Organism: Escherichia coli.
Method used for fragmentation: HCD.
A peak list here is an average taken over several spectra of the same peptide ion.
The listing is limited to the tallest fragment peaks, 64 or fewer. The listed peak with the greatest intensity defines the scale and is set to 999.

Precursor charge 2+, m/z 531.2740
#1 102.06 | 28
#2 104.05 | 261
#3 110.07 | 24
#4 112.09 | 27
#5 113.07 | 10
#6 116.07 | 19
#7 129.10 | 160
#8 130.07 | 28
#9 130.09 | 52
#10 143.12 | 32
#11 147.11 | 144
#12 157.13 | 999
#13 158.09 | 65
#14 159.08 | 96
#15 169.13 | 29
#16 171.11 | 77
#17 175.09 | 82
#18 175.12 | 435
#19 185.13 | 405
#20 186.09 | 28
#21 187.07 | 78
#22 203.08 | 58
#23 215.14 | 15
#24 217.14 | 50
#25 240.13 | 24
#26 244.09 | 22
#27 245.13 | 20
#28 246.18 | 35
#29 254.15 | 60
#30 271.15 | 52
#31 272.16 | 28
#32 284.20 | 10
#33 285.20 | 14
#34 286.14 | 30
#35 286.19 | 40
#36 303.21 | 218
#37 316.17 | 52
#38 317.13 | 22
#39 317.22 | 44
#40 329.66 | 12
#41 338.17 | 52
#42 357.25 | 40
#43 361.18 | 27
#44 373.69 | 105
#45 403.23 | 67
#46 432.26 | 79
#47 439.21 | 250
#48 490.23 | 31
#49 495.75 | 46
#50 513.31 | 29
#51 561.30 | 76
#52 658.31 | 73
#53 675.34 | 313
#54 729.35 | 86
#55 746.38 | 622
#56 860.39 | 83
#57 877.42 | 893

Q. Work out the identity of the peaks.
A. 102.06 is imm(E), 104.05 is imm(M), 112.09 is imm(R-NH3), 157.13 is a2+, 158.09 is y1-NH3+, 175.09 is int. MA-CO, 175.12 is y1+, 185.13 is b2+, 186.09 is int. AN, 203.08 is int. MA, 217.14 is int. IM-CO, 244.09 is int. NE, 245.13 is int. IM, 285.20 is y2-H2O+, 286.19 is y2-NH3+, 303.21 is y2+, 316.17 is b3+, 317.13 is int. MAN, 329.66 is y5-NH3++, 338.17 is y5++, 373.69 is y6++, 432.26 is y3+, 439.21 is y7++, 495.75 is y8++, 561.30 is y4+, 658.31 is y5-NH3+, 675.34 is y5+, 729.35 is y6-NH3+, 746.38 is y6+, 860.39 is y7-NH3+, 877.42 is y7+

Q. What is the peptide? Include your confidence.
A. AIMANEEKR (0.99)

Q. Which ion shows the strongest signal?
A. The identity of the m/z 157.13 peak is a2+: the first 2 residues (AI), charge 1+, minus CO.